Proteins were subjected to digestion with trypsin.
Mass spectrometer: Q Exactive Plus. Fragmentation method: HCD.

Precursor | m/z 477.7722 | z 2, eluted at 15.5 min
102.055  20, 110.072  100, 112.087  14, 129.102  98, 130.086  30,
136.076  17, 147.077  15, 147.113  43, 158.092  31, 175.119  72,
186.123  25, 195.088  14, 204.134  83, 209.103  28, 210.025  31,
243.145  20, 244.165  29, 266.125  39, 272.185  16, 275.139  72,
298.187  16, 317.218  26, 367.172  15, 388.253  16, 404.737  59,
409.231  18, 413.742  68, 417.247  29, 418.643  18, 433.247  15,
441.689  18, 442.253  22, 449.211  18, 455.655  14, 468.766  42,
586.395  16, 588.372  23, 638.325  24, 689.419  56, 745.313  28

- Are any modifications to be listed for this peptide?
  No modification to report.

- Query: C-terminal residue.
  K (lysine).

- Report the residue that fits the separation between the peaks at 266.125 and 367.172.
  The step is 101.047; threonine (T) has residue mass 101.048 and matches it.

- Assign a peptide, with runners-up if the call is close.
  AGHTTVALGK
Probability: 0.99

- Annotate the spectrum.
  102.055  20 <none>, 110.072  100 <imm(H)>, 112.087  14 <none>, 129.102  98 <y1-H2O>, 130.086  30 <y1-NH3>,
136.076  17 <none>, 147.077  15 <none>, 147.113  43 <y1>, 158.092  31 <none>, 175.119  72 <none>,
186.123  25 <y2-H2O>, 195.088  14 <internal GH>, 204.134  83 <y2>, 209.103  28 <none>, 210.025  31 <none>,
243.145  20 <none>, 244.165  29 <y5++>, 266.125  39 <b3>, 272.185  16 <none>, 275.139  72 <b6-H2O++>,
298.187  16 <none>, 317.218  26 <y3>, 367.172  15 <b4>, 388.253  16 <y4>, 404.737  59 <y8-H2O++>,
409.231  18 <none>, 413.742  68 <y8++>, 417.247  29 <none>, 418.643  18 <none>, 433.247  15 <y9-H2O++>,
441.689  18 <none>, 442.253  22 <y9++>, 449.211  18 <none>, 455.655  14 <none>, 468.766  42 <precursor-H2O++>,
586.395  16 <none>, 588.372  23 <y6>, 638.325  24 <b7>, 689.419  56 <y7>, 745.313  28 <none>

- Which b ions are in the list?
  b3, b4 and b7.